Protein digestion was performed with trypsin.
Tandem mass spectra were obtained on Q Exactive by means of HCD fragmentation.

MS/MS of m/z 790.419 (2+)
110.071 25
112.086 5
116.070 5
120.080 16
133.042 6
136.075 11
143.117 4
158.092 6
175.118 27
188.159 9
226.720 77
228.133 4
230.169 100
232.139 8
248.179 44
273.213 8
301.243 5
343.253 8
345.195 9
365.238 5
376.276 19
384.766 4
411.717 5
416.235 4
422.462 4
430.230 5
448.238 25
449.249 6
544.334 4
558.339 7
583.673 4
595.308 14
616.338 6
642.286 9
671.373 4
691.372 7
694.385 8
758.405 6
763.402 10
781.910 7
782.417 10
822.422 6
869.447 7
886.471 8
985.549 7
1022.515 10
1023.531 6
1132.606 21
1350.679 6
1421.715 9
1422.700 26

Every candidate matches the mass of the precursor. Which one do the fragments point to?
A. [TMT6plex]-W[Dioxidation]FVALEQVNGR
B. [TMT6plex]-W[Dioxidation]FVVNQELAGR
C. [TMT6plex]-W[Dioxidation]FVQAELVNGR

It is C, [TMT6plex]-W[Dioxidation]FVQAELVNGR.

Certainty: probable, 90%
Assigned peaks:
ion	m/z
R-NH3 immonium	112.086
F immonium	120.080
y1-NH3	158.092
y1	175.118
cleaved tag	230.169
y2	232.139
b1	448.238
b1 iso1	449.249
y5	558.339
b2	595.308
b3	694.385
y7	758.405
precursor-NH3 2+	781.910
precursor-NH3 2+ iso1	782.417
b4	822.422
y8-NH3	869.447
y8	886.471
y9	985.549
b6	1022.515
b6 iso1	1023.531
y10	1132.606